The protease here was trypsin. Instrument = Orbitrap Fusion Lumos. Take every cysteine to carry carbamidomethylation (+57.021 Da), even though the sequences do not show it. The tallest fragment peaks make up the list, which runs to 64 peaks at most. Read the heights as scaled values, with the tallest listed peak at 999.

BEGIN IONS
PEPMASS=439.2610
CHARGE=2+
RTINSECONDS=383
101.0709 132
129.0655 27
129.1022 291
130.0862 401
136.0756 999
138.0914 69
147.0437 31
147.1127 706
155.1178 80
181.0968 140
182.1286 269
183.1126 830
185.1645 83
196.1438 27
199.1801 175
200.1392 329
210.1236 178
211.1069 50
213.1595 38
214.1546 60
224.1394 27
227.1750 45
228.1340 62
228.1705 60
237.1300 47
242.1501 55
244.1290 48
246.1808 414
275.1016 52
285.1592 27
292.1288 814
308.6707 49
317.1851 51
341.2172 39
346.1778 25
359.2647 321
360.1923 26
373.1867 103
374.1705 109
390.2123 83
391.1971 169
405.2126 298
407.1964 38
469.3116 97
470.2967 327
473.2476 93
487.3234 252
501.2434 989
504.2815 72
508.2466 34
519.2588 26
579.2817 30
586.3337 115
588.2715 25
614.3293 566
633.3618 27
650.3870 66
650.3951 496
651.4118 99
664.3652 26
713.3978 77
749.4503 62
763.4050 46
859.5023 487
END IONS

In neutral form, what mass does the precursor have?
876.507 Da, where the mass equals 2 times (m/z − 1.00728).

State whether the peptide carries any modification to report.
No.

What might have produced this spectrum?
#1 QVYQIVK (confidence 99%)

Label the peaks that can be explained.
101.0709 = a1 | 129.1022 = y1-18 | 130.0862 = y1-17 | 136.0756 = Imm-Y | 147.1127 = y1 | 185.1645 = int(IV-28) | 200.1392 = a2 | 210.1236 = b2-18 | 211.1069 = b2-17 | 213.1595 = int(IV) | 214.1546 = int(QI-28) | 228.1340 = b2 | 228.1705 = y2-18 | 242.1501 = int(QI) | 246.1808 = y2 | 292.1288 = int(YQ) | 317.1851 = y5-17^2 | 341.2172 = int(QIV) | 359.2647 = y3 | 373.1867 = b3-18 | 374.1705 = b3-17 | 391.1971 = b3 | 405.2126 = int(YQI) | 469.3116 = y4-18 | 470.2967 = y4-17 | 487.3234 = y4 | 501.2434 = b4-18 | 504.2815 = int(VYQI) | 519.2588 = b4 | 614.3293 = b5-18 | 633.3618 = y5-17 | 650.3870 = y5 | 713.3978 = b6-18 | 749.4503 = y6